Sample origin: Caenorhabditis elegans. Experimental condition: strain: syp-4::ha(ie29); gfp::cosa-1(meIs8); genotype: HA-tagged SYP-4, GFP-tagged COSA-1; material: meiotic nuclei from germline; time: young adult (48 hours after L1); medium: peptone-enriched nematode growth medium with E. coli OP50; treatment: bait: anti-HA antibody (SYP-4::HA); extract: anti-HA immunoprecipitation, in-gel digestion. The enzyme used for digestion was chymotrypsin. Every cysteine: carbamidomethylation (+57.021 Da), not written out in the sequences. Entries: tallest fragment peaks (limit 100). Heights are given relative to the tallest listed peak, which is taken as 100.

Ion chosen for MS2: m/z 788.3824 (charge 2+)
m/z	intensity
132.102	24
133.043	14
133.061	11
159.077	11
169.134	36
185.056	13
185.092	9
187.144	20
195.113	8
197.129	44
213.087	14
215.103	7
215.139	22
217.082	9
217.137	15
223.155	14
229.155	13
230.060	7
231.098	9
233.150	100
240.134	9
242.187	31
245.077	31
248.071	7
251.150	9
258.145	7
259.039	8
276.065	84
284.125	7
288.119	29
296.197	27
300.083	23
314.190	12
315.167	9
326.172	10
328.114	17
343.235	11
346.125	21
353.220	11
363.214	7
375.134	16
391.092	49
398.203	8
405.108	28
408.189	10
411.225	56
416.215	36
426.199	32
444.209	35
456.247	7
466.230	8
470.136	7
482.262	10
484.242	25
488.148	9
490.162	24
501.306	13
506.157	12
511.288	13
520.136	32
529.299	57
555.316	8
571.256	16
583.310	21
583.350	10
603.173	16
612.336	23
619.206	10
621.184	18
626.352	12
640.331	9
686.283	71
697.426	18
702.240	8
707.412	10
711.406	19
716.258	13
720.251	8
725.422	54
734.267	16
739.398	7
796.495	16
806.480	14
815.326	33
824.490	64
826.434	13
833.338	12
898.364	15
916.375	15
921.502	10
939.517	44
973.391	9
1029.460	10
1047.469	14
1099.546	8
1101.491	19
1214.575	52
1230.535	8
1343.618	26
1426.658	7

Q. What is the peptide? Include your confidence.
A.
1) IKTGEPVVDCDETL | 0.99

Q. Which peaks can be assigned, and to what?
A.
- 132.102: y1 +L
- 233.150: y2 +T
- 1047.469: y9
- 242.187: b2 +IK
- 343.235: b3 +T
- 529.299: b5 +GE
- 626.352: b6 +P
- 725.422: b7 +V
- 363.214: b7²⁺
- 824.490: b8 +V
- 939.517: b9 +D
- 1099.546: b10 +C
- 1214.575: b11 +D
- 1343.618: b12 +E
- 215.139: y2-H2O
- 734.267: y6-H2O
- 833.338: y7-H2O
- 1029.460: y9-H2O
- 511.288: b5-H2O
- 707.412: b7-H2O
- 806.480: b8-H2O
- 921.502: b9-H2O
- 1426.658: b13-H2O
- 501.306: a5
- 697.426: a7
- 796.495: a8
- 284.125: int. GEP
- 288.119: int. TGE
- 296.197: int. PVV
- 326.172: int. EPV
- 328.114: int. DET-H2O
- 346.125: int. DET
- 375.134: int. VDC
- 391.092: int. DCD
- 405.108: int. CDE
- 411.225: int. PVVD
- 416.215: int. KTGE
- 490.162: int. VDCD
- 506.157: int. CDET
- 520.136: int. DCDE
- 571.256: int. PVVDC
- 686.283: int. PVVDCD
- 133.043: immonium C(cam)

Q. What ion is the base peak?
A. The peak at m/z 233.150 belongs to y2, i.e. the last 2 residues (TL), charge 1+.

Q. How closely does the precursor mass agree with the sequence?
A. The calculated m/z comes out at 788.3822, for an error of +0.3 ppm.